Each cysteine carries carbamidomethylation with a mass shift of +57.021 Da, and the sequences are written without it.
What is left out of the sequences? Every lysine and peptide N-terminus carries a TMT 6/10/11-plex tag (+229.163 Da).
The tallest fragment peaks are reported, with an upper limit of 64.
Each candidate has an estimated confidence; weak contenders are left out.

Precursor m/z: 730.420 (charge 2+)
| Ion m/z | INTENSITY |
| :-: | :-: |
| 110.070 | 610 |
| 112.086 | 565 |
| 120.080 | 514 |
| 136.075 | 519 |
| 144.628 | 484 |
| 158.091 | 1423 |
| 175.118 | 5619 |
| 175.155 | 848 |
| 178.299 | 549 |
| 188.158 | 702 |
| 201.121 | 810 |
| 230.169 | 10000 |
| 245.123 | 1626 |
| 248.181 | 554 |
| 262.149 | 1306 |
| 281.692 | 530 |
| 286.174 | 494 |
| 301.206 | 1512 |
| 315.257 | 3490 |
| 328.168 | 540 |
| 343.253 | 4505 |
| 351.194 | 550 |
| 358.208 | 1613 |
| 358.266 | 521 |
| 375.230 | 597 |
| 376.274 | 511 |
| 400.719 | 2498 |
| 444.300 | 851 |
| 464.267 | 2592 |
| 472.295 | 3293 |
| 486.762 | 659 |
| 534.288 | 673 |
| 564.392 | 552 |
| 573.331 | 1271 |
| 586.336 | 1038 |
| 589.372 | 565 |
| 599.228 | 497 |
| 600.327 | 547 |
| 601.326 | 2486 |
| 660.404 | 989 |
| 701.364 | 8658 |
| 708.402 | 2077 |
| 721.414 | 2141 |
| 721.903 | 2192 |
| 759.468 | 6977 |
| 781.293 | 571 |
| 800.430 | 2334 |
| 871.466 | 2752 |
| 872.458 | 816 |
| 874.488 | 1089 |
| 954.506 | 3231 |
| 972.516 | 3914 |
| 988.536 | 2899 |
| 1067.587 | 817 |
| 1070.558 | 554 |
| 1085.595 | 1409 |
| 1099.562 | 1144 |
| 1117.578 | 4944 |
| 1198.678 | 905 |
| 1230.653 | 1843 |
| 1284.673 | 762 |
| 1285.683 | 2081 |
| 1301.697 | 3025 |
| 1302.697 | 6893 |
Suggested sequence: IENDVATILSR
Match confidence: very high
Chemical formula: C60[13C]4H111N16[15N]O21; Share of listed intensity explained: 68%; Bond coverage: 10 of 10; Observed mass: 1458.825 Da; Residues whose order the peaks leave open: none
Interpreted peaks: 112.09 is imm. R-NH3, 158.09 is y1-NH3, 175.12 is y1, 201.12 is internal LS, 230.17 is whole tag, 245.12 is y2-NH3, 262.15 is y2, 286.17 is internal ATI, 315.26 is a1, 343.25 is b1, 358.21 is y3-NH3, 375.23 is y3, 444.30 is a2, 472.30 is b2, 586.34 is b3, 660.40 is y6, 701.36 is b4, 721.41 is parent-H2O++, 721.90 is parent-NH3++, 759.47 is y7, 800.43 is b5, 871.47 is b6, 874.49 is y8, 954.51 is b7-H2O, 972.52 is b7, 988.54 is y9, 1067.59 is b8-H2O, 1085.60 is b8, 1099.56 is y10-H2O, 1117.58 is y10, 1198.68 is b9

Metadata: The study covers Homo sapiens and Mus musculus. The sample: method: TMT isobaric labelling, high pH reversed-phase fractionation, nanoLC-MS/MS DDA; fraction: fraction 11. Proteolysis was carried out with trypsin. Fragmentation was done with HCD.